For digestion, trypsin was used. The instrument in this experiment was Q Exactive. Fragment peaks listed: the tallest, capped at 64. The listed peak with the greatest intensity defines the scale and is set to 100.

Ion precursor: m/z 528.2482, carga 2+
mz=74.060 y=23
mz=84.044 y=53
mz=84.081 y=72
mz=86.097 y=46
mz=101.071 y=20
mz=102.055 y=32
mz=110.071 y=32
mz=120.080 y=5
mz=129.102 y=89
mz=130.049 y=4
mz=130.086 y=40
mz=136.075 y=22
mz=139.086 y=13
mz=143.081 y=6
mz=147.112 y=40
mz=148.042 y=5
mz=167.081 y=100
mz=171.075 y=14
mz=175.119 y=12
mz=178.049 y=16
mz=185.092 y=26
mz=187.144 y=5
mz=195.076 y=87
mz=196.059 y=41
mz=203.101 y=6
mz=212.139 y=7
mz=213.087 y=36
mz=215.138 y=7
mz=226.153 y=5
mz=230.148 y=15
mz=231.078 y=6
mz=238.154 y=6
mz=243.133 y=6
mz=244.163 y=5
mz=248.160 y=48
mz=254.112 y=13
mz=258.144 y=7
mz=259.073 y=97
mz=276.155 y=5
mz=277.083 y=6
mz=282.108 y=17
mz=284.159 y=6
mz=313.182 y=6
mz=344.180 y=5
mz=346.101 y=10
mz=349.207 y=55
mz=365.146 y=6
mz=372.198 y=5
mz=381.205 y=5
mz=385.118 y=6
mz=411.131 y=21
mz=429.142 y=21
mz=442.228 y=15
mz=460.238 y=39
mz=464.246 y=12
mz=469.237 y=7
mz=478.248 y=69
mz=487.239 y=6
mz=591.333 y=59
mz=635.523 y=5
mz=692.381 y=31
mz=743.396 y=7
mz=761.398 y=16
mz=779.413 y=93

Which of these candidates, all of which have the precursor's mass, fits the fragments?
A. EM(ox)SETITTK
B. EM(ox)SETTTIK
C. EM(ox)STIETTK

It's C: EM(ox)STIETTK. Matching b and y ions: 6 for A, 4 for B and 8 for C.

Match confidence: 0.99
Peak labels:
  147.112 y1+
  248.160 y2+
  349.207 y3+
  478.248 y4+
  591.333 y5+
  692.381 y6+
  779.413 y7+
  277.083 b2+
  129.102 y1-H2O+
  130.086 y1-NH3+
  230.148 y2-H2O+
  460.238 y4-H2O+
  761.398 y7-H2O+
  381.205 y7-H2O++
  213.087 b2-CH4SO+
  259.073 b2-H2O+
  102.055 a1+
  185.092 int TT-H2O
  187.144 int TI-CO
  203.101 int TT
  215.138 int TI
  243.133 int IE
  344.180 int TIE
  74.060 T immonium
  84.044 E-H2O immonium
  84.081 K-NH3 immonium
  86.097 L/I immonium